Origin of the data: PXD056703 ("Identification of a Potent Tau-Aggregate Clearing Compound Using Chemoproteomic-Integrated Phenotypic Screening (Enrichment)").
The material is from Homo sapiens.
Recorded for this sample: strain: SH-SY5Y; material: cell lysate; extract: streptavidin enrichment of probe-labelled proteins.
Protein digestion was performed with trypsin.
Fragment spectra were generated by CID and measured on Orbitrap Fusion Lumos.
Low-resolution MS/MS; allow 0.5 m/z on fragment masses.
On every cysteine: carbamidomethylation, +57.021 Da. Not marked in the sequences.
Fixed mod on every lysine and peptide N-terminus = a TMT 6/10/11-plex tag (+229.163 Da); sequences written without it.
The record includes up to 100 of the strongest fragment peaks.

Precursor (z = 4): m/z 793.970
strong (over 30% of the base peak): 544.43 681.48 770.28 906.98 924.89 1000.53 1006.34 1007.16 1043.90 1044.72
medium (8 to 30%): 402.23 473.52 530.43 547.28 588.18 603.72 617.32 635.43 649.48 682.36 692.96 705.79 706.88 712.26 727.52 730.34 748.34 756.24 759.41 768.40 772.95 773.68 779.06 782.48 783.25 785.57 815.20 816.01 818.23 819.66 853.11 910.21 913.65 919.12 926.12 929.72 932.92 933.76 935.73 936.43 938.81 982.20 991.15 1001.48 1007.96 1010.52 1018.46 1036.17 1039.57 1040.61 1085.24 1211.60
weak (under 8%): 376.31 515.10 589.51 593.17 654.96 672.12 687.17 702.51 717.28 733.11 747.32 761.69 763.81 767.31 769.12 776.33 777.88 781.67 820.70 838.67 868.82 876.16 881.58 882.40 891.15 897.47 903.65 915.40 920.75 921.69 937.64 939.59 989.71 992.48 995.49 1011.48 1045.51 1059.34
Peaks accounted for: 402.23 b(2), 544.43 b(6)(2+), 617.32 b(4), 649.48 b(8)(2+), 654.96 y(12)(2+), 730.34 b(5), 768.40 y(14)(2+), 770.28 b(10)(2+), 818.23 y(15)(2+), 819.66 b(11)(2+), 853.11 y(21)(3+), 876.16 b(12)(2+), 906.98 b(21)(3+), 924.89 y(23)(3+), 938.81 y(17)(2+), 989.71 b(14)(2+), 1000.53 b(24)(3+), 1039.57 y(10), 1043.90 y(19)(2+)
Plausible peptides:
#1 GDTNIKPILQVINIRPITTGNSPPR (99%)
Calculated monoisotopic mass: 3171.8498 Da | Matched intensity: 32% | Backbone bonds with an ion: 13 of 24 | Protein match: Replication protein A 70 kDa DNA-binding subunit (RPA1, P27694)